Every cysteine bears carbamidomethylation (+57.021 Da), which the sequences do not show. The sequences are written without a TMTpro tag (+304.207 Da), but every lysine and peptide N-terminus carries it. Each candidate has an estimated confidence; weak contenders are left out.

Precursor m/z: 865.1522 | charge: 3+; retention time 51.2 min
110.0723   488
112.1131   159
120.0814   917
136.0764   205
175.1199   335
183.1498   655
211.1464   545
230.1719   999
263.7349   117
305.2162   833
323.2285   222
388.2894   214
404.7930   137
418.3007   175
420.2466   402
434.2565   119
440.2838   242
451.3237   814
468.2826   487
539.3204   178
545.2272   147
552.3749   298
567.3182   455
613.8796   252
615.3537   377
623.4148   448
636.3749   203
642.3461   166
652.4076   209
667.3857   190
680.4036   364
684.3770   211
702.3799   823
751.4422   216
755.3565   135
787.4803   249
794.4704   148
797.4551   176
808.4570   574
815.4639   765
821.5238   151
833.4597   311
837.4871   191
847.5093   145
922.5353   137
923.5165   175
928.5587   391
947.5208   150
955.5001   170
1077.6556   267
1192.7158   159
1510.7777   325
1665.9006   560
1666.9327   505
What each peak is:
175.1199 → y1 +R
1077.6556 → y6
539.3204 → y6(2+)
1665.9006 → y12
833.4597 → y12(2+)
468.2826 → b1 +Y
615.3537 → b2 +F
702.3799 → b3 +S
815.4639 → b4 +L
928.5587 → b5 +I
684.3770 → b3-H2O
797.4551 → b4-H2O
440.2838 → a1
120.0814 → F immonium
136.0764 → Y immonium
305.2162 → cleaved tag
Likeliest peptide: YFSLIPTGFADENINKR
Certainty: good
Modified residues: only the fixed ones
Formula: C107[13C]14H187N25[15N]4O33
Theoretical neutral mass: 2592.4197 Da
Mass error: +5.8 ppm
Share of listed intensity explained: 39%
Cleavages seen: 7 of 16
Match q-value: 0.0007
Protein match: Ethanolamine kinase 1 (Etnk1, Q9D4V0)
Position in protein: 170-186
Taxon: Mus musculus
Precursor neutral mass: 2592.435 Da

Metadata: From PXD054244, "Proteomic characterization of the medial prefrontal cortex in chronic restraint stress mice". Derived from Mus musculus. Digest: trypsin. The instrument was Orbitrap Fusion Lumos.